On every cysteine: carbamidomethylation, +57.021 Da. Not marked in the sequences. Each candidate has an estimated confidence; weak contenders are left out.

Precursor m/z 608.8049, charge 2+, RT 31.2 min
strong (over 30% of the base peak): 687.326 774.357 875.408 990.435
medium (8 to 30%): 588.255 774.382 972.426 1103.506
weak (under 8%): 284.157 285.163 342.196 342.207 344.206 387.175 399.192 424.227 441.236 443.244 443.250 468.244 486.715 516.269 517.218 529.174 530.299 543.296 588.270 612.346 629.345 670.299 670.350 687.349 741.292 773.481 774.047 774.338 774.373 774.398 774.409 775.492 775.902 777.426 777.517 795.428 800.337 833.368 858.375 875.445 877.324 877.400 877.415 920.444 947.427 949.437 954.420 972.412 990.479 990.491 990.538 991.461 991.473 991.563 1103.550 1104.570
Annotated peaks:
y3	517.218
y4	588.255
y5	687.326
y6	774.357
y7	875.408
y8	990.435
y9	1103.506
b3	342.207
b4	443.250
b6	629.345
y5-NH3	670.299
y7-NH3	858.375
y8-H2O	972.412
y8-H2O++	486.715
Candidate peptides: {"ILDTSVAY[Phospho]VR": "99%"}
Modified residues: phosphorylation on Y8 | Molecular formula: C51H86N13O19P | Theoretical neutral mass: 1215.5901 Da | Error: +4.3 ppm | Share of listed intensity explained: 55% | From protein: Kinesin-like protein KIF1B (KIF1B, O60333) | Position in protein: 1464-1473 | Precursor neutral mass: 1215.595 Da | Order not fixed by the main ion series: Y8-R10

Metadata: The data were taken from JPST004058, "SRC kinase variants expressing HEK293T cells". The biological material was derived from Homo sapiens. The sample: strain: HEK293T; material: cell lysate; extract: TiO2 phosphopeptide enrichment. Proteolysis: trypsin.